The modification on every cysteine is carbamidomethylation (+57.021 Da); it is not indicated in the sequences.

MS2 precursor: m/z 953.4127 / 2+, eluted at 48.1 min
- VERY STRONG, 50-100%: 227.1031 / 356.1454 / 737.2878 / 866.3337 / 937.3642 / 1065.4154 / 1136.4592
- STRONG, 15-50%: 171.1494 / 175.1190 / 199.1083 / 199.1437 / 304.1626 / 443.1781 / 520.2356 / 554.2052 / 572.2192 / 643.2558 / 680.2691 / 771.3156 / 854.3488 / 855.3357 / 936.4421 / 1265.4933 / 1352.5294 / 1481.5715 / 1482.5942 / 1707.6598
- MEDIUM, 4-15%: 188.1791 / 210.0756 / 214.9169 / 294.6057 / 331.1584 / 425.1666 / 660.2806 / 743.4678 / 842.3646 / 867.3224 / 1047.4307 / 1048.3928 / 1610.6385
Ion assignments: internal-PE at 227.1031, y8 at 937.3642, internal-PEE at 356.1454, y6 at 737.2878, y10 at 1136.4592, y7 at 866.3337, y9 at 1065.4154, a2 at 171.1494, y13 at 1481.5715, y15 at 1707.6598, y12 at 1352.5294, y15++ at 854.3488, internal-PE-CO at 199.1083, internal-PEESE at 572.2192, y11 at 1265.4933, internal-PEESEA at 643.2558, y1 at 175.1190, internal-PEES at 443.1781, y2 at 304.1626, b2 at 199.1437, y4 at 520.2356, y5 at 680.2691, y14 at 1610.6385, y9-NH3 at 1048.3928, y9-H2O at 1047.4307
Sequences that fit:
* VVPEESEAQAEGCSEER (prob. 0.99)
Calculated mass: 1904.8058 Da
Precursor mass error: +2.6 ppm
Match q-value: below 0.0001
Protein match: H/ACA ribonucleoprotein complex subunit 2 (Nhp2, A6HE60)
Protein positions: 6-22
Precursor neutral mass: 1904.811 Da
Residues the ladder does not order: S14-E15

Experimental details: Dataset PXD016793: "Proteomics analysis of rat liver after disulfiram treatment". Organism: Rattus norvegicus. Liver homogenized in sodium deoxycholate buffer, reduced/alkylated (TCEP, chloroacetamide), trypsin digested, SDB-RPS StageTip cleanup; nanoLC C18 120 min gradient, Q Exactive HF-X DDA top20 HCD positive mode; MaxQuant LFQ. Proteolytic enzyme: trypsin. Spectra were acquired by HCD fragmentation.